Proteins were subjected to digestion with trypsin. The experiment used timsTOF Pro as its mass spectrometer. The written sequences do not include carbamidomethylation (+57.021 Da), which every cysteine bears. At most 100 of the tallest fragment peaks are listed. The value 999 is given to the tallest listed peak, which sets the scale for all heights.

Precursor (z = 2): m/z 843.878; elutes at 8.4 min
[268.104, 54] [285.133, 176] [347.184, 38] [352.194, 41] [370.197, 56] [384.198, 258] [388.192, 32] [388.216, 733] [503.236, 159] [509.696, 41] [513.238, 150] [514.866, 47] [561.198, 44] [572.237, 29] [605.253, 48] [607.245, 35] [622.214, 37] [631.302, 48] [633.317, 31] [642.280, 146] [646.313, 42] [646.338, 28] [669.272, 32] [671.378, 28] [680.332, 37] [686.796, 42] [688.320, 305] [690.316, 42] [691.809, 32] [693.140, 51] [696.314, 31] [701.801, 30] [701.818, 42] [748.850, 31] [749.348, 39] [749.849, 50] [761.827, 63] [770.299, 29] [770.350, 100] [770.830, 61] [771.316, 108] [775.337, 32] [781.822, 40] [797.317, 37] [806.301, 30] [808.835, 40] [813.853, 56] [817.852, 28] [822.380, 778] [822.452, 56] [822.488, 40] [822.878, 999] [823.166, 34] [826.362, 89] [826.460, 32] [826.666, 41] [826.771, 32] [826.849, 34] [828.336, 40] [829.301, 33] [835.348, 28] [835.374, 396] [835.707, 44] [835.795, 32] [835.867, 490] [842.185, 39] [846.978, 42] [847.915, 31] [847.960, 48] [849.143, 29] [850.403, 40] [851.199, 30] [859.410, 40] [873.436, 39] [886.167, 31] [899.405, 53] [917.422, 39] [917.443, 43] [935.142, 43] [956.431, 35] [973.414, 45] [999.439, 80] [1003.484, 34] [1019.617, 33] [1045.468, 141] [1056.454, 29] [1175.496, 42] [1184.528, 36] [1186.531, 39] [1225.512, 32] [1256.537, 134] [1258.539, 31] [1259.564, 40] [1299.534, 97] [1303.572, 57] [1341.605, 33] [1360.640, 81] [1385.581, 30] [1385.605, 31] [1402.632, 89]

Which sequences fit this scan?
{"FHVEEEGK(carb)GQDPSGK": "good, 90%"}

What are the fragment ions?
388.216 y4+, 835.374 prec-NH3++, 688.320 y7+, 384.198 b3+, 285.133 b2+, 503.236 y5+, 513.238 b4+, 642.280 b5+, 1045.468 y10+, 771.316 b6+, 770.350 y14++, 1299.534 b11+, 1402.632 y13+, 999.439 b8+, 761.827 b14-H2O++, 770.830 b14++, 1303.572 y12+, 370.197 y4-H2O+, 899.405 y9-NH3+, 631.302 y6+, 701.818 y13++, 859.410 y8+, 828.336 b7+, 1184.528 b10+, 1385.605 y13-NH3+, 1056.454 b9+

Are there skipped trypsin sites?
No missed cleavages.

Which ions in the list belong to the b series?
b2, b3, b4, b5, b6, b7, b8, b9, b10, b11 and b14.

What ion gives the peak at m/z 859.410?
m/z 859.410 is y8+: the last 8 residues (KGQDPSGK), charge 1+.